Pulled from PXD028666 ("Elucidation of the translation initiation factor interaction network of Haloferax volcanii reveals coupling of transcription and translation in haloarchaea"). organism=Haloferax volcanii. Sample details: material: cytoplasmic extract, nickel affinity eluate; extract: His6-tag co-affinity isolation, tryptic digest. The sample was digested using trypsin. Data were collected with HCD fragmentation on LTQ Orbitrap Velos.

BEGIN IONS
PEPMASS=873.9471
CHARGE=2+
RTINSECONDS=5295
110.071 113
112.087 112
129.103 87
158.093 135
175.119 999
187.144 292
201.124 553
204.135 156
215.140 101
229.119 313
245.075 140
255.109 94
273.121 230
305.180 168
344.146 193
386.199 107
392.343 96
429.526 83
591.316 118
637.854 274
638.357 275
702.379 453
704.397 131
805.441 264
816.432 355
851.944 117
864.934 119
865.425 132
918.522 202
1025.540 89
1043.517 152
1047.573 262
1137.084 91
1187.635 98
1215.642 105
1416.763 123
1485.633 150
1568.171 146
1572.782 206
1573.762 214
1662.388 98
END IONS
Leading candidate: DLDEARELTLSTIDR [99%]
Modifications: none | Molecular formula: C72H123N21O29 | Monoisotopic mass: 1745.8796 Da | Share of listed intensity explained: 75% | Bond coverage: 10 of 14 | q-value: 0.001 | Measured neutral mass: 1745.880 Da
Peak annotations: 175.12 [y(1)], 591.32 [y(5)], 704.40 [y(6)], 805.44 [y(7)], 918.52 [y(8)], 1047.57 [y(9)], 637.85 [y(11)^2], 702.38 [y(12)^2], 816.43 [y(14)^2], 229.12 [b(2)], 344.15 [b(3)], 1043.52 [b(9)], 1572.78 [b(14)], 158.09 [y(1)-NH3], 273.12 [y(2)-NH3], 386.20 [y(3)-NH3], 201.12 [a(2)], 864.93 [precursor-H2O^2], 865.43 [precursor-NH3^2], 187.14 [internal LT-CO], 215.14 [internal LT], 245.08 [internal DE], 112.09 [imm. R-NH3], 638.36 [y(11)^2 M+1]